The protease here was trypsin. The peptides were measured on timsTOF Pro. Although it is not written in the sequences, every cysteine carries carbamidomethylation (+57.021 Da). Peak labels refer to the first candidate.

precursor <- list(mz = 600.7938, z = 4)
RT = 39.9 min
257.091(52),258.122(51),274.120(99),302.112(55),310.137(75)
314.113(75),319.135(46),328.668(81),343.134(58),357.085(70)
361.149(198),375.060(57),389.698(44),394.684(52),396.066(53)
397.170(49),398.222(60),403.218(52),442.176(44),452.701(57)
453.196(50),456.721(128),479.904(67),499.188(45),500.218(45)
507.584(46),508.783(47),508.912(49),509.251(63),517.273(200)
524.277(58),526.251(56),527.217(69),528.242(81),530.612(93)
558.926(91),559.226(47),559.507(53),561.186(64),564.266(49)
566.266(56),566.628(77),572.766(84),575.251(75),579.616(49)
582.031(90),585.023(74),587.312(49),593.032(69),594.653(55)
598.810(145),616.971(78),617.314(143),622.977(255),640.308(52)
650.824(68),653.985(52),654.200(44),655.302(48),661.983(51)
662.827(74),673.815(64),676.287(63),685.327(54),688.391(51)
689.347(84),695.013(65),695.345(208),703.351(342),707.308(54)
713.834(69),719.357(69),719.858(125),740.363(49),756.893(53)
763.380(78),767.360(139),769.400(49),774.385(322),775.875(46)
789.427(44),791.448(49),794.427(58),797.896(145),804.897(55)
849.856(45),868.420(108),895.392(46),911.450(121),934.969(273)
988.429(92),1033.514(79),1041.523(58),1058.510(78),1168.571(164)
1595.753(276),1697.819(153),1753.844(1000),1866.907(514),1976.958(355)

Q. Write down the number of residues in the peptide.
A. Residues: 21.

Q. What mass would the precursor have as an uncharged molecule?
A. 2399.146 Da, which is the difference m/z − 1.00728 multiplied by 4.

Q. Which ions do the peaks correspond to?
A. 517.273 y4 | 703.351 y5 | 774.385 y6 | 911.450 y7 | 1058.510 y8 | 650.824 y10^2 | 719.357 y11^2 | 479.904 y11^3 | 508.912 y12^3 | 1595.753 y13 | 1753.844 y15 | 1866.907 y16 | 622.977 y16^3 | 1041.523 y18^2 | 319.135 b3 | 1697.819 b16 | 868.420 y15-H2O^2 | 1976.958 y17-H2O | 302.112 b3-NH3 | 662.827 b13-H2O^2 | 804.897 b15-H2O^2 | 258.122 int. AW | 509.251 y12^3+i

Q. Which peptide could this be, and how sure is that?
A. GNFSQLGTASHELFHAWNVER, very high

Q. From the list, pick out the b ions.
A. b3 and b16.